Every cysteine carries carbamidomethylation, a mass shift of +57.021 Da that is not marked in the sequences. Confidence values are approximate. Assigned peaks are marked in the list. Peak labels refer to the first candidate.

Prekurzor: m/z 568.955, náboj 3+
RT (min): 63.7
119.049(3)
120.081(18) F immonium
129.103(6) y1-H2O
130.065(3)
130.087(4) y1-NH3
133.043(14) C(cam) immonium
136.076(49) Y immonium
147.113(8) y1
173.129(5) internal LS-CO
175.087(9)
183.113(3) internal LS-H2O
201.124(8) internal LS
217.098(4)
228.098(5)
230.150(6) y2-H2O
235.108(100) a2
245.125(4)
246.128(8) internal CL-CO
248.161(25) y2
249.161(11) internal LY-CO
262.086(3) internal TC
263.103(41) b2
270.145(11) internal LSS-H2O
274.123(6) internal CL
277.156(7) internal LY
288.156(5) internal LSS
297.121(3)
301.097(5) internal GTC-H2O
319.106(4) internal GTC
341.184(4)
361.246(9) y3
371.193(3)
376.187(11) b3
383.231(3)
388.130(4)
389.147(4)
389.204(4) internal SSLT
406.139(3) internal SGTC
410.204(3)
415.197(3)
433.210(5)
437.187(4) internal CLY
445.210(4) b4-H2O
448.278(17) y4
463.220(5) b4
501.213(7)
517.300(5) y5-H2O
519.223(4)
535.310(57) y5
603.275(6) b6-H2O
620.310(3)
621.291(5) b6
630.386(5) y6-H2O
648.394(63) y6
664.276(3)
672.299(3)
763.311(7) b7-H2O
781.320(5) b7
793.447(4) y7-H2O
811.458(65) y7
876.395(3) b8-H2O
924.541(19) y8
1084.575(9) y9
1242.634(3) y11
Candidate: DFLSGTCLYLSSLTK
Posterior probability: 99%
Mods: only the fixed ones
Monoisotopic mass: 1703.8440 Da
Share of listed intensity explained: 89%
Bond coverage: 12 of 14
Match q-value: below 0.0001
From protein: Mannose-1-phosphate guanyltransferase (MPG1, Q4I1Y5)
Residues: 225-239
Measured neutral mass: 1703.843 Da
Residues the ladder does not order: D1-F2, G5-T6

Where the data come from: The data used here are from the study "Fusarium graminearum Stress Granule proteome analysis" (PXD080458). Sample species: Fusarium graminearum. Recorded for this sample: extract: stress granule-enriched fraction. Protein digestion was performed with trypsin. Instrument | Q Exactive.